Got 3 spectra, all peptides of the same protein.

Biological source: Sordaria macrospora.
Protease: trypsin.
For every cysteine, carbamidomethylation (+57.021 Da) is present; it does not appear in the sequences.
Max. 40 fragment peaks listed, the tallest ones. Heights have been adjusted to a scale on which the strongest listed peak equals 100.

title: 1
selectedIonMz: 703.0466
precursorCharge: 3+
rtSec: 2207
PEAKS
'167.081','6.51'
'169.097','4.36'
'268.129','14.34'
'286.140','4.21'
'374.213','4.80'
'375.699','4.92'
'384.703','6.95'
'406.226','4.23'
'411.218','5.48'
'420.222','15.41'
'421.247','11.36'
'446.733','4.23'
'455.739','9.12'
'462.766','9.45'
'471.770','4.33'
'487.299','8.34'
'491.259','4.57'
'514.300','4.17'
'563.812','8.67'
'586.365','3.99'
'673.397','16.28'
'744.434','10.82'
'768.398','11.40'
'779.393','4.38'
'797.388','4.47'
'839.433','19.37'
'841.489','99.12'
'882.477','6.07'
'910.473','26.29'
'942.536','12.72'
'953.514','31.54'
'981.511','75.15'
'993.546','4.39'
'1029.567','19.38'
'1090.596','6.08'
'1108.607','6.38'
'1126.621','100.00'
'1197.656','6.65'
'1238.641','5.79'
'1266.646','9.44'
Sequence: LREGPGSAAAAPSTPASVIAQR
How sure: 0.99
Marked peaks: 169.097 internal AP | 268.129 internal PST-H2O | 286.140 internal PST | 374.213 y3 | 375.699 b8-H2O++ | 384.703 b8++ | 411.218 b9-H2O++ | 420.222 b9++ | 421.247 y8++ | 446.733 b10-H2O++ | 455.739 b10++ | 462.766 y9-H2O++ | 471.770 y9++ | 487.299 y4 | 491.259 b11++ | 563.812 y11++ | 586.365 y5 | 673.397 y6 | 744.434 y7 | 768.398 b8 | 839.433 b9 | 841.489 y8 | 882.477 a10 | 910.473 b10 | 942.536 y9 | 953.514 a11 | 981.511 b11 | 1029.567 y10 | 1108.607 y11-H2O | 1126.621 y11 | 1197.656 y12 | 1238.641 a14 | 1266.646 b14

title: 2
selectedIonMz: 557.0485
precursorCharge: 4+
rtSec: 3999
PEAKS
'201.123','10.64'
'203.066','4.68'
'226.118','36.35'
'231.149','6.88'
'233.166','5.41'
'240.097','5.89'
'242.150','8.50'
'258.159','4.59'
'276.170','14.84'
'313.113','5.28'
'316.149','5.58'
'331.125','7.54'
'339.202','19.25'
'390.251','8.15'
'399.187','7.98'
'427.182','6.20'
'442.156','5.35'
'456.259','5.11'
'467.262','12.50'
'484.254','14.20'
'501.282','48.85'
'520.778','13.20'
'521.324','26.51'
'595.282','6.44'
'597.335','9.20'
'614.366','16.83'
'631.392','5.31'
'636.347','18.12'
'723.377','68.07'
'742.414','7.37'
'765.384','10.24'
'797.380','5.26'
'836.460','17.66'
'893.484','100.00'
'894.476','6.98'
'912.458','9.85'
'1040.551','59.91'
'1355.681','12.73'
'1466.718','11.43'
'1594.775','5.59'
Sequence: KFPQLQQSDIFGLSDAFRK
How sure: 0.99
Marked peaks: 201.123 internal LS | 203.066 internal SD | 226.118 internal PQ | 242.150 internal QL | 258.159 b2-H2O | 276.170 b2 | 313.113 internal QSD-H2O | 316.149 internal SDI | 331.125 internal QSD | 339.202 internal PQL | 467.262 internal PQLQ | 484.254 b4-NH3 | 501.282 b4 | 520.778 y9++ | 521.324 y4 | 597.335 b5-NH3 | 614.366 b5 | 636.347 y5 | 723.377 y6 | 836.460 y7 | 893.484 y8 | 1040.551 y9 | 1355.681 y12 | 1466.718 y13-NH3 | 1594.775 y14-NH3

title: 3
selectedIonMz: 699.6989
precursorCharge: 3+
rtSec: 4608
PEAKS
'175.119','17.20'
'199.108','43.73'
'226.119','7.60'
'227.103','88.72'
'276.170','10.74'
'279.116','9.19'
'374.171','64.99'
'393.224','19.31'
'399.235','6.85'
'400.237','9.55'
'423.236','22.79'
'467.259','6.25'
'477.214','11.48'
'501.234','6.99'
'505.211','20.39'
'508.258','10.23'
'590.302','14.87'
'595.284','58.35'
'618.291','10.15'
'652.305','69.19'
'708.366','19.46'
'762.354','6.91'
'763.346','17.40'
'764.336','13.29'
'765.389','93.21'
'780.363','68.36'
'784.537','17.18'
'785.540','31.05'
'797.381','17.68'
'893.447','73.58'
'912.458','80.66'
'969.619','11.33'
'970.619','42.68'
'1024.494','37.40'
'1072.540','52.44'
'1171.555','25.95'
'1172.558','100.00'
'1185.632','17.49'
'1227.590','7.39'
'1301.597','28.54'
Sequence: KFPQLQQSDIFGLSDAFR
How sure: 0.99
Marked peaks: 175.119 y1 | 276.170 b2 | 393.224 y3 | 467.259 internal PQLQ | 595.284 y5 | 708.366 y6 | 765.389 y7 | 912.458 y8 | 1072.540 b9 | 1185.632 b10 | 1227.590 y11

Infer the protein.
Fimbrin (SMACR_06170, A0A8S8ZRL9).

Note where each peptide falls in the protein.
KFPQLQQSDIFGLSDAFR (9-26), KFPQLQQSDIFGLSDAFRK (9-27), LREGPGSAAAAPSTPASVIAQR (83-104).

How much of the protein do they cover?
The sequence coverage is 41 of 649 residues, equal to 6%.